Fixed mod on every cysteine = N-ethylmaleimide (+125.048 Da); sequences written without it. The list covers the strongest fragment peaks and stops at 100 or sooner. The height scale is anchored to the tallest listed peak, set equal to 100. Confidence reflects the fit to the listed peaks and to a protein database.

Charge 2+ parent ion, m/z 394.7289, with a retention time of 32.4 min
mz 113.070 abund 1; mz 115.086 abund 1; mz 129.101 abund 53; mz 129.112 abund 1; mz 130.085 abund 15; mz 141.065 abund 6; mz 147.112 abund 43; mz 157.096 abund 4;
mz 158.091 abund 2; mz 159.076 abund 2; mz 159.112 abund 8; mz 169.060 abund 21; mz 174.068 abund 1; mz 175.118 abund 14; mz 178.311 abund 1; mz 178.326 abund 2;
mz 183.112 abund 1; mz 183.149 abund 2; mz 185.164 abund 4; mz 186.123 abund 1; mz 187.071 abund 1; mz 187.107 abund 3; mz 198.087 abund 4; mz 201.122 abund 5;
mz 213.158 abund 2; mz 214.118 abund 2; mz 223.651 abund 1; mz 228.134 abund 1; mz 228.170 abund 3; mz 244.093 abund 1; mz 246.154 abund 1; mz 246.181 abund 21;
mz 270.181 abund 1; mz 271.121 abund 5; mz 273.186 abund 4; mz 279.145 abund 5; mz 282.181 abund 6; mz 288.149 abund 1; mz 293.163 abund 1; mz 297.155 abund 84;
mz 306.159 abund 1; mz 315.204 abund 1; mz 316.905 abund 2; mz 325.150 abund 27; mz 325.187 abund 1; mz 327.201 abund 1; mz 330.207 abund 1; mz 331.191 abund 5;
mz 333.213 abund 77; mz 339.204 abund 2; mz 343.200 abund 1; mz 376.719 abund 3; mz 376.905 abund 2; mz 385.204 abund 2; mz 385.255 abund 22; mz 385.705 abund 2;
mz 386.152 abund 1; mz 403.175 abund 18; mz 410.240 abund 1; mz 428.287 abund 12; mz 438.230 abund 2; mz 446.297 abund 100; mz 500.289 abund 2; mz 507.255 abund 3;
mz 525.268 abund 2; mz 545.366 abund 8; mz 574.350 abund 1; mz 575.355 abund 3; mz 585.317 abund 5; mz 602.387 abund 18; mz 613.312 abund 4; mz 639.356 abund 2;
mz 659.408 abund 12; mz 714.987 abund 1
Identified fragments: 446.297: y4, 333.213: y3, 129.101: y1-18, 147.112: y1, 325.150: b4-18, 246.181: y2, 169.060: b2-18, 602.387: y6, 130.085: y1-17, 428.287: y4-18, 659.408: y7, 159.112: int(SV-28), 545.366: y5, 201.122: int(LS), 185.164: int(VL-28), 273.186: y5^2+, 157.096: int(GV), 228.170: y2-18, 187.107: int(SV), 213.158: int(VL), 214.118: int(GGV), 525.268: b6-18, 438.230: b5-18, 159.076: a2, 315.204: y3-18, 270.181: int(GVL), 330.207: y7^2+, 327.201: int(GGVL), 183.112: int(LS-18), 244.093: b3, 223.651: y4^2+, 187.071: b2
Candidate sequences:
  EGGVLSVK | 99%
Modified residues: none | Formula: C34H61N9O12 | Calculated monoisotopic mass: 787.4440 Da | Share of listed intensity explained: 67% | Order taken from the database: none

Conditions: Species listed for the study: Yarrowia lipolytica and Rhodotorula toruloides. Sample details: strain: IFO0880; material: cells; method: label-free data-dependent acquisition, Orbitrap Fusion Lumos. The proteins were cleaved with trypsin. Note that fragmentation was by HCD.